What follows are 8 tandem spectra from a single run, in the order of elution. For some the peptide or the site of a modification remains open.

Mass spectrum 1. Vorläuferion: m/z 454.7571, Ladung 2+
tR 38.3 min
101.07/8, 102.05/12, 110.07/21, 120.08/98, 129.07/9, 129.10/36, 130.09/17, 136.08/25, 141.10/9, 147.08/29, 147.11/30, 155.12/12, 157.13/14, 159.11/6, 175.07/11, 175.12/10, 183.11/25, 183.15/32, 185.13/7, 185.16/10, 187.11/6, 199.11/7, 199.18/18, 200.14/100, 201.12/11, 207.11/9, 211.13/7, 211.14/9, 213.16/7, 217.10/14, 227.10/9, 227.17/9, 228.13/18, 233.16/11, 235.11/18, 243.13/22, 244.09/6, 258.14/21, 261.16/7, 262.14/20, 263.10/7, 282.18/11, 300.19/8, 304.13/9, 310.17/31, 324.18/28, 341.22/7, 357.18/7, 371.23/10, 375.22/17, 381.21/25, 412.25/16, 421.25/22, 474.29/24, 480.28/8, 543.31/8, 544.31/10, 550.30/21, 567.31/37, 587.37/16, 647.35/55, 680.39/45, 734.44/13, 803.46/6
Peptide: SSFIVIDK (0.99)
Matched intensity: 27%
Marked peaks:
101.07/8 <?>, 102.05/12 <?>, 110.07/21 <?>, 120.08/98 <Imm-F>, 129.07/9 <?>, 129.10/36 <y1-H2O>, 130.09/17 <y1-NH3>, 136.08/25 <?>, 141.10/9 <?>, 147.08/29 <a2>, 147.11/30 <y1>, 155.12/12 <?>, 157.13/14 <?>, 159.11/6 <?>, 175.07/11 <b2>, 175.12/10 <?>, 183.11/25 <?>, 183.15/32 <?>, 185.13/7 <?>, 185.16/10 <?>, 187.11/6 <?>, 199.11/7 <?>, 199.18/18 <?>, 200.14/100 <?>, 201.12/11 <?>, 207.11/9 <?>, 211.13/7 <?>, 211.14/9 <?>, 213.16/7 <?>, 217.10/14 <?>, 227.10/9 <?>, 227.17/9 <?>, 228.13/18 <?>, 233.16/11 <?>, 235.11/18 <?>, 243.13/22 <?>, 244.09/6 <?>, 258.14/21 <?>, 261.16/7 <?>, 262.14/20 <y2>, 263.10/7 <?>, 282.18/11 <?>, 300.19/8 <?>, 304.13/9 <b3-H2O>, 310.17/31 <?>, 324.18/28 <?>, 341.22/7 <?>, 357.18/7 <?>, 371.23/10 <?>, 375.22/17 <y3>, 381.21/25 <?>, 412.25/16 <?>, 421.25/22 <?>, 474.29/24 <y4>, 480.28/8 <?>, 543.31/8 <?>, 544.31/10 <?>, 550.30/21 <?>, 567.31/37 <?>, 587.37/16 <y5>, 647.35/55 <?>, 680.39/45 <?>, 734.44/13 <y6>, 803.46/6 <y7-H2O>

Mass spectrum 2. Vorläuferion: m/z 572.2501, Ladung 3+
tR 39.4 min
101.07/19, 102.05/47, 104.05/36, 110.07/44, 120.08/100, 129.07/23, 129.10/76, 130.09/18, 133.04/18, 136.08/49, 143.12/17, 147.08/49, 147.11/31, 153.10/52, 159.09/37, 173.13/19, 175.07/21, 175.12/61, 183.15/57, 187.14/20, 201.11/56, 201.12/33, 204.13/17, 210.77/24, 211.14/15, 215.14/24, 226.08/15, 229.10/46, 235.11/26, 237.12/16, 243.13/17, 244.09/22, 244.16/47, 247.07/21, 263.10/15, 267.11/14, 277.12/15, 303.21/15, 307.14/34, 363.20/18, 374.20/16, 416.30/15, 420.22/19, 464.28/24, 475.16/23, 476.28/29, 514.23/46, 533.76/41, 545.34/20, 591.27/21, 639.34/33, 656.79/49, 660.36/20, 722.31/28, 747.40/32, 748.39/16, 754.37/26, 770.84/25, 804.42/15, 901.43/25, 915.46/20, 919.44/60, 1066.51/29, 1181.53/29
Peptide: SSPMMDFGDSDEIKR (0.99)
Matched intensity: 42%
Marked peaks:
101.07/19 <?>, 102.05/47 <Imm-E>, 104.05/36 <Imm-M>, 110.07/44 <?>, 120.08/100 <Imm-F>, 129.07/23 <?>, 129.10/76 <?>, 130.09/18 <?>, 133.04/18 <?>, 136.08/49 <?>, 143.12/17 <?>, 147.08/49 <a2>, 147.11/31 <?>, 153.10/52 <?>, 159.09/37 <?>, 173.13/19 <?>, 175.07/21 <b2>, 175.12/61 <y1>, 183.15/57 <?>, 187.14/20 <?>, 201.11/56 <?>, 201.12/33 <?>, 204.13/17 <?>, 210.77/24 <?>, 211.14/15 <?>, 215.14/24 <?>, 226.08/15 <?>, 229.10/46 <?>, 235.11/26 <?>, 237.12/16 <?>, 243.13/17 <?>, 244.09/22 <?>, 244.16/47 <?>, 247.07/21 <?>, 263.10/15 <?>, 267.11/14 <?>, 277.12/15 <?>, 303.21/15 <y2>, 307.14/34 <?>, 363.20/18 <?>, 374.20/16 <y6++>, 416.30/15 <y3>, 420.22/19 <?>, 464.28/24 <?>, 475.16/23 <int. PMMD>, 476.28/29 <?>, 514.23/46 <y13+++>, 533.76/41 <y9++>, 545.34/20 <y4>, 591.27/21 <y10++>, 639.34/33 <?>, 656.79/49 <y11++>, 660.36/20 <y5>, 722.31/28 <y12++>, 747.40/32 <y6>, 748.39/16 <?>, 754.37/26 <?>, 770.84/25 <y13++>, 804.42/15 <?>, 901.43/25 <y8-H2O>, 915.46/20 <?>, 919.44/60 <y8>, 1066.51/29 <y9>, 1181.53/29 <y10>

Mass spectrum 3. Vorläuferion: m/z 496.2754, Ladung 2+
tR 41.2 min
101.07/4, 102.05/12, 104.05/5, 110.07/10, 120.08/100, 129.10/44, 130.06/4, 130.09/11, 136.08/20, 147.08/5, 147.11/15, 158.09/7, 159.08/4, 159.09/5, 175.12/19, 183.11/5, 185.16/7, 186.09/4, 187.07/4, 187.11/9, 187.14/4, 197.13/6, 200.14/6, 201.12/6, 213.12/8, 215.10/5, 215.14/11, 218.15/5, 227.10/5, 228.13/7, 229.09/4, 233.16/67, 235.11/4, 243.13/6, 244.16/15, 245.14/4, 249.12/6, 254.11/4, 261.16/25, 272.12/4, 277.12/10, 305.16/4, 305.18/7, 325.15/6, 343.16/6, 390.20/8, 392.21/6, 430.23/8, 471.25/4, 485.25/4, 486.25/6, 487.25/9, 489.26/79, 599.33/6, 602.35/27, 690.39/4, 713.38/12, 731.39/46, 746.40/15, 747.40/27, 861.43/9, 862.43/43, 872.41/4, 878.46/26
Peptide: LFELPSSAK (0.99)
Matched intensity: 66%
Marked peaks:
101.07/4 <?>, 102.05/12 <Imm-E>, 104.05/5 <?>, 110.07/10 <?>, 120.08/100 <Imm-F>, 129.10/44 <y1-H2O>, 130.06/4 <?>, 130.09/11 <y1-NH3>, 136.08/20 <?>, 147.08/5 <?>, 147.11/15 <y1>, 158.09/7 <?>, 159.08/4 <int. SA>, 159.09/5 <?>, 175.12/19 <?>, 183.11/5 <?>, 185.16/7 <?>, 186.09/4 <?>, 187.07/4 <?>, 187.11/9 <?>, 187.14/4 <?>, 197.13/6 <?>, 200.14/6 <y2-H2O>, 201.12/6 <y2-NH3>, 213.12/8 <?>, 215.10/5 <?>, 215.14/11 <int. EL-CO>, 218.15/5 <y2>, 227.10/5 <?>, 228.13/7 <?>, 229.09/4 <?>, 233.16/67 <a2>, 235.11/4 <?>, 243.13/6 <int. EL>, 244.16/15 <?>, 245.14/4 <y5++>, 249.12/6 <int. FE-CO>, 254.11/4 <int. PSS-H2O>, 261.16/25 <b2>, 272.12/4 <int. PSS>, 277.12/10 <int. FE>, 305.16/4 <?>, 305.18/7 <y3>, 325.15/6 <?>, 343.16/6 <int. PSSA>, 390.20/8 <b3>, 392.21/6 <y4>, 430.23/8 <?>, 471.25/4 <y5-H2O>, 485.25/4 <?>, 486.25/6 <?>, 487.25/9 <int. FELP>, 489.26/79 <y5>, 599.33/6 <?>, 602.35/27 <y6>, 690.39/4 <?>, 713.38/12 <y7-H2O>, 731.39/46 <y7>, 746.40/15 <?>, 747.40/27 <?>, 861.43/9 <y8-NH3>, 862.43/43 <?>, 872.41/4 <?>, 878.46/26 <y8>

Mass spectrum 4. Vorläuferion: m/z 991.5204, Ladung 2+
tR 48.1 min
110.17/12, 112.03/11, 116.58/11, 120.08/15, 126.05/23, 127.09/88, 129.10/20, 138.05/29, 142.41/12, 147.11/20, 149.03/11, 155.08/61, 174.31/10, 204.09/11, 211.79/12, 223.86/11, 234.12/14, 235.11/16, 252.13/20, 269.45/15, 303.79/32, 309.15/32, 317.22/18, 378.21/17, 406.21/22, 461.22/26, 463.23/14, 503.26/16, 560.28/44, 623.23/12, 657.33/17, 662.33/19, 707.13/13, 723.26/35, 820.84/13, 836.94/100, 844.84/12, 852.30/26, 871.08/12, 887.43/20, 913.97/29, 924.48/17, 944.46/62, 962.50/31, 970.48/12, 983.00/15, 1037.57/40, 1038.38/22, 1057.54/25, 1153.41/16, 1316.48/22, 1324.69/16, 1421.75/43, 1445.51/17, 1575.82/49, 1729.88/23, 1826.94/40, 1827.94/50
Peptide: GPPGPPGIPGSSGAPGPKGDPGK with an M+1 precursor (0.55); alternatively other (0.45)
Marked peaks:
110.17/12 <?>, 112.03/11 <?>, 116.58/11 <?>, 120.08/15 <?>, 126.05/23 <?>, 127.09/88 <a2>, 129.10/20 <y1-H2O>, 138.05/29 <?>, 142.41/12 <?>, 147.11/20 <y1>, 149.03/11 <?>, 155.08/61 <b2>, 174.31/10 <?>, 204.09/11 <?>, 211.79/12 <?>, 223.86/11 <?>, 234.12/14 <b3-H2O>, 235.11/16 <?>, 252.13/20 <b3>, 269.45/15 <?>, 303.79/32 <?>, 309.15/32 <b4>, 317.22/18 <?>, 378.21/17 <a5>, 406.21/22 <b5>, 461.22/26 <?>, 463.23/14 <?>, 503.26/16 <b6>, 560.28/44 <b7>, 623.23/12 <?>, 657.33/17 <?>, 662.33/19 <?>, 707.13/13 <?>, 723.26/35 <?>, 820.84/13 <?>, 836.94/100 <y19++>, 844.84/12 <?>, 852.30/26 <?>, 871.08/12 <?>, 887.43/20 <?>, 913.97/29 <y21++>, 924.48/17 <?>, 944.46/62 <?>, 962.50/31 <y22++>, 970.48/12 <?>, 983.00/15 <?>, 1037.57/40 <?>, 1038.38/22 <?>, 1057.54/25 <?>, 1153.41/16 <?>, 1316.48/22 <?>, 1324.69/16 <?>, 1421.75/43 <y16>, 1445.51/17 <?>, 1575.82/49 <y18>, 1729.88/23 <y20>, 1826.94/40 <y21>, 1827.94/50 <y21 isotope>

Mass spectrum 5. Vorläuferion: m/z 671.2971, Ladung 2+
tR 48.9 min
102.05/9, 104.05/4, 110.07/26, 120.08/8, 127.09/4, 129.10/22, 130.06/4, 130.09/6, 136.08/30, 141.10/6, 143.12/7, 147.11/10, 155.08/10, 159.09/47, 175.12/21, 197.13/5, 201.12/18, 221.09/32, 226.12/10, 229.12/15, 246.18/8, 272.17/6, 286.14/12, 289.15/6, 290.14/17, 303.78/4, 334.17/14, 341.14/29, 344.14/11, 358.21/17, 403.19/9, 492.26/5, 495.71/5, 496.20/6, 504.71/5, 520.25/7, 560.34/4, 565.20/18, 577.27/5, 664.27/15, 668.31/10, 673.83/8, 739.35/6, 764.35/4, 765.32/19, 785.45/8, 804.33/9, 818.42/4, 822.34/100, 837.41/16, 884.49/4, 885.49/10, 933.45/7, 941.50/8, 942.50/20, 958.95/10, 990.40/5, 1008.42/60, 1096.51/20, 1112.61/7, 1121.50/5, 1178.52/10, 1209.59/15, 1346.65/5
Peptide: YGLWGTVC[Carbamidomethyl]DDR (0.98)
Matched intensity: 52%
Marked peaks:
102.05/9 <?>, 104.05/4 <?>, 110.07/26 <?>, 120.08/8 <?>, 127.09/4 <?>, 129.10/22 <?>, 130.06/4 <?>, 130.09/6 <?>, 136.08/30 <Imm-Y>, 141.10/6 <?>, 143.12/7 <?>, 147.11/10 <?>, 155.08/10 <?>, 159.09/47 <Imm-W>, 175.12/21 <y1>, 197.13/5 <?>, 201.12/18 <int. TV>, 221.09/32 <b2>, 226.12/10 <?>, 229.12/15 <?>, 246.18/8 <?>, 272.17/6 <?>, 286.14/12 <?>, 289.15/6 <?>, 290.14/17 <y2>, 303.78/4 <?>, 334.17/14 <b3>, 341.14/29 <?>, 344.14/11 <?>, 358.21/17 <?>, 403.19/9 <?>, 492.26/5 <a4>, 495.71/5 <y8-H2O++>, 496.20/6 <y8-NH3++>, 504.71/5 <y8++>, 520.25/7 <b4>, 560.34/4 <?>, 565.20/18 <y4>, 577.27/5 <b5>, 664.27/15 <y5>, 668.31/10 <?>, 673.83/8 <?>, 739.35/6 <?>, 764.35/4 <?>, 765.32/19 <y6>, 785.45/8 <?>, 804.33/9 <y7-H2O>, 818.42/4 <?>, 822.34/100 <y7>, 837.41/16 <?>, 884.49/4 <?>, 885.49/10 <?>, 933.45/7 <?>, 941.50/8 <?>, 942.50/20 <?>, 958.95/10 <?>, 990.40/5 <y8-H2O>, 1008.42/60 <y8>, 1096.51/20 <?>, 1112.61/7 <?>, 1121.50/5 <y9>, 1178.52/10 <y10>, 1209.59/15 <?>, 1346.65/5 <?>

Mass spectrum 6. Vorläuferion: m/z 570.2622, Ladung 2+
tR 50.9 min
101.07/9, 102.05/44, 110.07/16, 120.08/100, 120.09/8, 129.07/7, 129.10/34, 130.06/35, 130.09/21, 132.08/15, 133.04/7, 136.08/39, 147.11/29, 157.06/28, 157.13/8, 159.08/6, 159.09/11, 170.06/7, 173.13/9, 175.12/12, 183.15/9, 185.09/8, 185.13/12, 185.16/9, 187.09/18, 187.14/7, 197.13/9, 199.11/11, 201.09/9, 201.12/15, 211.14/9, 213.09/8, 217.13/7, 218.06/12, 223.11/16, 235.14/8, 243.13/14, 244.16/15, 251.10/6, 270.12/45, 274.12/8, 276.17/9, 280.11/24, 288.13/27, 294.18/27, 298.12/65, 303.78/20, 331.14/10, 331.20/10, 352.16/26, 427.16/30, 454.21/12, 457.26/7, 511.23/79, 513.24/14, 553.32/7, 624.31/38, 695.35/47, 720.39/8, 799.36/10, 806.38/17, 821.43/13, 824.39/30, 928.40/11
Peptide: EWEALGC[Carbamidomethyl]FK (0.99)
Matched intensity: 55%
Marked peaks:
101.07/9 <?>, 102.05/44 <a1>, 110.07/16 <?>, 120.08/100 <Imm-F>, 120.09/8 <?>, 129.07/7 <?>, 129.10/34 <y1-H2O>, 130.06/35 <?>, 130.09/21 <y1-NH3>, 132.08/15 <?>, 133.04/7 <Imm-C(cam)>, 136.08/39 <?>, 147.11/29 <y1>, 157.06/28 <?>, 157.13/8 <int. AL-CO>, 159.08/6 <?>, 159.09/11 <Imm-W>, 170.06/7 <?>, 173.13/9 <?>, 175.12/12 <?>, 183.15/9 <?>, 185.09/8 <?>, 185.13/12 <int. AL>, 185.16/9 <?>, 187.09/18 <?>, 187.14/7 <?>, 197.13/9 <?>, 199.11/11 <?>, 201.09/9 <int. EA>, 201.12/15 <?>, 211.14/9 <?>, 213.09/8 <?>, 217.13/7 <?>, 218.06/12 <int. GC[Carbamidomethyl]>, 223.11/16 <?>, 235.14/8 <?>, 243.13/14 <?>, 244.16/15 <?>, 251.10/6 <?>, 270.12/45 <?>, 274.12/8 <?>, 276.17/9 <y2-H2O>, 280.11/24 <?>, 288.13/27 <a2>, 294.18/27 <y2>, 298.12/65 <b2-H2O>, 303.78/20 <?>, 331.14/10 <int. LGC[Carbamidomethyl]>, 331.20/10 <?>, 352.16/26 <?>, 427.16/30 <b3-H2O>, 454.21/12 <y3>, 457.26/7 <?>, 511.23/79 <y4>, 513.24/14 <?>, 553.32/7 <?>, 624.31/38 <y5>, 695.35/47 <y6>, 720.39/8 <?>, 799.36/10 <?>, 806.38/17 <y7-H2O>, 821.43/13 <?>, 824.39/30 <y7>, 928.40/11 <?>

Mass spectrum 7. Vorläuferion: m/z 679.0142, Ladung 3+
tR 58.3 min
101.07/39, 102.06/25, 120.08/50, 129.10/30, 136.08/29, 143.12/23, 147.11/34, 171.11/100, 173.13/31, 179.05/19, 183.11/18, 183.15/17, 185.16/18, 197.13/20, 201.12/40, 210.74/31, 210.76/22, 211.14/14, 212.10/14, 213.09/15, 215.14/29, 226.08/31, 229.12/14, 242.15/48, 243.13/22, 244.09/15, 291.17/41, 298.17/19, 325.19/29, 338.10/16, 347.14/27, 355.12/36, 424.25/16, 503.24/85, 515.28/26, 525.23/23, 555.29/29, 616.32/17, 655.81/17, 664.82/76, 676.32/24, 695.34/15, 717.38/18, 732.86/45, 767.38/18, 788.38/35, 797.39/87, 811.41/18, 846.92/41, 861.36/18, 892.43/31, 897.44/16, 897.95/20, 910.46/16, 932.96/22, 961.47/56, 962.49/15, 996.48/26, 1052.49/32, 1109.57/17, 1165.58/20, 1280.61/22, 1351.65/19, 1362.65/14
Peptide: LGATVELADIGQQTLPDGSK plus a sodium ion in place of a proton (+21.982 Da), site not determined (0.90)
Marked peaks:
101.07/39 <Imm-Q>, 102.06/25 <Imm-E>, 120.08/50 <?>, 129.10/30 <y1-H2O>, 136.08/29 <?>, 143.12/23 <a2>, 147.11/34 <y1>, 171.11/100 <b2>, 173.13/31 <int. TV-CO>, 179.05/19 <?>, 183.11/18 <int. TV-H2O>, 183.15/17 <int. LP-CO>, 185.16/18 <?>, 197.13/20 <int. TL-H2O>, 201.12/40 <int. TV>, 210.74/31 <?>, 210.76/22 <?>, 211.14/14 <int. LP>, 212.10/14 <?>, 213.09/15 <int. PD>, 215.14/29 <int. TL>, 226.08/31 <?>, 229.12/14 <int. VE>, 242.15/48 <b3>, 243.13/22 <int. EL>, 244.09/15 <?>, 291.17/41 <y3>, 298.17/19 <?>, 325.19/29 <b4-H2O>, 338.10/16 <?>, 347.14/27 <?>, 355.12/36 <?>, 424.25/16 <b5-H2O>, 503.24/85 <y5>, 515.28/26 <?>, 525.23/23 <?>, 555.29/29 <?>, 616.32/17 <y6>, 655.81/17 <?>, 664.82/76 <?>, 676.32/24 <y13++>, 695.34/15 <?>, 717.38/18 <y7>, 732.86/45 <y14++>, 767.38/18 <?>, 788.38/35 <y15-H2O++>, 797.39/87 <y15++>, 811.41/18 <?>, 846.92/41 <y16++>, 861.36/18 <?>, 892.43/31 <b9>, 897.44/16 <y17++>, 897.95/20 <y17++ isotope>, 910.46/16 <?>, 932.96/22 <y18++>, 961.47/56 <y19++>, 962.49/15 <?>, 996.48/26 <?>, 1052.49/32 <?>, 1109.57/17 <?>, 1165.58/20 <?>, 1280.61/22 <y12>, 1351.65/19 <y13>, 1362.65/14 <?>

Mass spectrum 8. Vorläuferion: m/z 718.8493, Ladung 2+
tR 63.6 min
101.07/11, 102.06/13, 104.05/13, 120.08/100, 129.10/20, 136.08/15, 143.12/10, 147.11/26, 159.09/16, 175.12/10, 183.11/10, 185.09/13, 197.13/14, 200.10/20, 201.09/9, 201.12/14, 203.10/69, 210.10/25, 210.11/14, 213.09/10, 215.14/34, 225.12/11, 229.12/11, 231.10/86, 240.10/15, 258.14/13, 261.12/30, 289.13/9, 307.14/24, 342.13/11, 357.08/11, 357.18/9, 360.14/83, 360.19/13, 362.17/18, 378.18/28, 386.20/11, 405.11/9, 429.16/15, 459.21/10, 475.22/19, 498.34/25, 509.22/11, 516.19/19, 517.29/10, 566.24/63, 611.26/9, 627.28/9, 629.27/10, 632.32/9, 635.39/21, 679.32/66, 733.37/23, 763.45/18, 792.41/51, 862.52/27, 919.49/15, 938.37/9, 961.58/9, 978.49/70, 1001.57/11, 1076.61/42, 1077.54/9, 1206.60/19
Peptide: TEEVWLLGMAC[Carbamidomethyl]K (0.75); alternatively other (0.25)
Marked peaks:
101.07/11 <?>, 102.06/13 <Imm-E>, 104.05/13 <Imm-M>, 120.08/100 <?>, 129.10/20 <y1-H2O>, 136.08/15 <?>, 143.12/10 <?>, 147.11/26 <y1>, 159.09/16 <Imm-W>, 175.12/10 <?>, 183.11/10 <?>, 185.09/13 <?>, 197.13/14 <?>, 200.10/20 <?>, 201.09/9 <?>, 201.12/14 <int. EV-CO>, 203.10/69 <a2>, 210.10/25 <?>, 210.11/14 <?>, 213.09/10 <b2-H2O>, 215.14/34 <?>, 225.12/11 <?>, 229.12/11 <int. EV>, 231.10/86 <b2>, 240.10/15 <?>, 258.14/13 <?>, 261.12/30 <?>, 289.13/9 <y2-H2O>, 307.14/24 <y2>, 342.13/11 <b3-H2O>, 357.08/11 <?>, 357.18/9 <?>, 360.14/83 <b3>, 360.19/13 <?>, 362.17/18 <?>, 378.18/28 <y3>, 386.20/11 <?>, 405.11/9 <?>, 429.16/15 <?>, 459.21/10 <b4>, 475.22/19 <?>, 498.34/25 <?>, 509.22/11 <y4>, 516.19/19 <?>, 517.29/10 <?>, 566.24/63 <y5>, 611.26/9 <?>, 627.28/9 <b5-H2O>, 629.27/10 <?>, 632.32/9 <?>, 635.39/21 <?>, 679.32/66 <y6>, 733.37/23 <?>, 763.45/18 <?>, 792.41/51 <y7>, 862.52/27 <?>, 919.49/15 <?>, 938.37/9 <?>, 961.58/9 <?>, 978.49/70 <y8>, 1001.57/11 <?>, 1076.61/42 <?>, 1077.54/9 <?>, 1206.60/19 <y10>

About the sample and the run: In terms of species, the sample is from Actinia fragacea. The sample: extract: SDT buffer protein extract, trypsin digest. The enzyme used for digestion was trypsin. Instrument: Q Exactive HF, HCD.